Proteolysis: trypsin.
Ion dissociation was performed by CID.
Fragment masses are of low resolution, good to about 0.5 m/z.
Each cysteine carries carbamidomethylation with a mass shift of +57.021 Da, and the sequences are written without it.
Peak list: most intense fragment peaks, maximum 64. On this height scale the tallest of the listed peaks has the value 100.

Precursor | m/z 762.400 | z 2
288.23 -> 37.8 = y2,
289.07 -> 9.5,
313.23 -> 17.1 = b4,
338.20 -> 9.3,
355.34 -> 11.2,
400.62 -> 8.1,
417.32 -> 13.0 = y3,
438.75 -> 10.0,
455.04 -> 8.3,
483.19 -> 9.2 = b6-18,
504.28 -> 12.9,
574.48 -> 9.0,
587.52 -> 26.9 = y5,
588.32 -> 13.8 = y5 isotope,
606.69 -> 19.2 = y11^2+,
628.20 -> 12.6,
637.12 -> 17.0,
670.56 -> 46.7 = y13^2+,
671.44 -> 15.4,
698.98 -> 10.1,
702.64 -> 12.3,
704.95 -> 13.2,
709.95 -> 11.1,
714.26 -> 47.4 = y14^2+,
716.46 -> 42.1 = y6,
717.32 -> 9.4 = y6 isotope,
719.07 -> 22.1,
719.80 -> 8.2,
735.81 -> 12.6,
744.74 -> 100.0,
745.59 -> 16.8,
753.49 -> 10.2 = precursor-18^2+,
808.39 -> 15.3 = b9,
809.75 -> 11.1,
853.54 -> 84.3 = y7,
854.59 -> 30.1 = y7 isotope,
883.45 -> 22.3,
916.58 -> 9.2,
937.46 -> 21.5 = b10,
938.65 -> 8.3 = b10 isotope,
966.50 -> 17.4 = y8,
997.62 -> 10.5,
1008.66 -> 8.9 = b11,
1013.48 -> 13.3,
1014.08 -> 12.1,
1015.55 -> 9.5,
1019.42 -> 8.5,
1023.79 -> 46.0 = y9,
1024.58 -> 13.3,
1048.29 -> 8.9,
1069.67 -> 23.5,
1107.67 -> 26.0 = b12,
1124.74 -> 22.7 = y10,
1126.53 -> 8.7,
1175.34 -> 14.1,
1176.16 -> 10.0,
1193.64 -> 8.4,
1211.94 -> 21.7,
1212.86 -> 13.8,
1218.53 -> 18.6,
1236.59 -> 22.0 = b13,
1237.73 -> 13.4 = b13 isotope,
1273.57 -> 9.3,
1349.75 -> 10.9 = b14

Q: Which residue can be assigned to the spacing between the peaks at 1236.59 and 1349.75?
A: A difference of 113.16 is observed; it matches leucine or isoleucine (L/I), residue mass 113.08.

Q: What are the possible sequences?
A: PSGASTGIHEAVELR
Chance of being right: 0.99

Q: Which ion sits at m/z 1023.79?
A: Assignment for m/z 1023.79: y9, i.e. the last 9 residues (GIHEAVELR), charge 1+.

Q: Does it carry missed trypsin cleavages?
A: Missed cleavages: none.

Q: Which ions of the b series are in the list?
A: b4, b9, b10, b11, b12, b13 and b14.